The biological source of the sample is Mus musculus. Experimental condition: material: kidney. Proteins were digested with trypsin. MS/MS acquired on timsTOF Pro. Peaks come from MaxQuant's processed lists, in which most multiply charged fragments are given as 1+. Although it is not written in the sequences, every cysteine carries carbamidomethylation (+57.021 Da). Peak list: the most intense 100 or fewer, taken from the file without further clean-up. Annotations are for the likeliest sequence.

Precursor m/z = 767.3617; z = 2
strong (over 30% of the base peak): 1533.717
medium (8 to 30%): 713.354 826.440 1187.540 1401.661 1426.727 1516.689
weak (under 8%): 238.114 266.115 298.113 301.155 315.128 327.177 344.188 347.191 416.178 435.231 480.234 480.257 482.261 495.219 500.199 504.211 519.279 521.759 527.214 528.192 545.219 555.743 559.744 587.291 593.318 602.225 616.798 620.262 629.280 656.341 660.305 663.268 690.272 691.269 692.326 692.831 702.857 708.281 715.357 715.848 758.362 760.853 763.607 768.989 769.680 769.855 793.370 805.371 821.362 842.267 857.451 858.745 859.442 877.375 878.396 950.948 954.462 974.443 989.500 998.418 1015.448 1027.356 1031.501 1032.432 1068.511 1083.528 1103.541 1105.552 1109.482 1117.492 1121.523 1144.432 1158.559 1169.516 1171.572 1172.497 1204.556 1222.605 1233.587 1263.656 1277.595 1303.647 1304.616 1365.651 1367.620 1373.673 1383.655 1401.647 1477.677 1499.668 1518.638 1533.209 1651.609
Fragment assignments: y_2+ at 347.191; y_4+ at 519.279; y_5+ at 656.341; y_6+ at 713.354; y_7+ at 826.440; y_8+ at 989.500; y_9+ at 1103.541; y_10++ at 616.798; b_5+ at 545.219; b_6+ at 708.281; b_7+ at 821.362; b_8+ at 878.396; b_9+ at 1015.448; b_11+ at 1187.540; b_12+ at 1401.661; b_5-H2O+ at 527.214; b_5-NH3+ at 528.192; b_6-H2O+ at 690.272; b_9-NH3+ at 998.418; b_11-H2O+ at 1169.516; b_12-H2O+ at 1383.655; b_12-H2O++ at 692.326; a_7+ at 793.370; a_12+ at 1373.673; parent-H2O++ at 758.362; parent+ at 1533.717; internal AEN at 315.128; internal TAEN at 416.178; b_12-H2O++ iso1 at 692.831
Best match: ETAENYLGHTAK[+86.0368]N (0.90)
Formula: C65H100N18O25; Error: -1.2 ppm; Bonds covered: 9 of 12; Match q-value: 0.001; Protein's organism: Mus musculus; Observed mass: 1532.709 Da; Peptide ends: one end was not made by the enzyme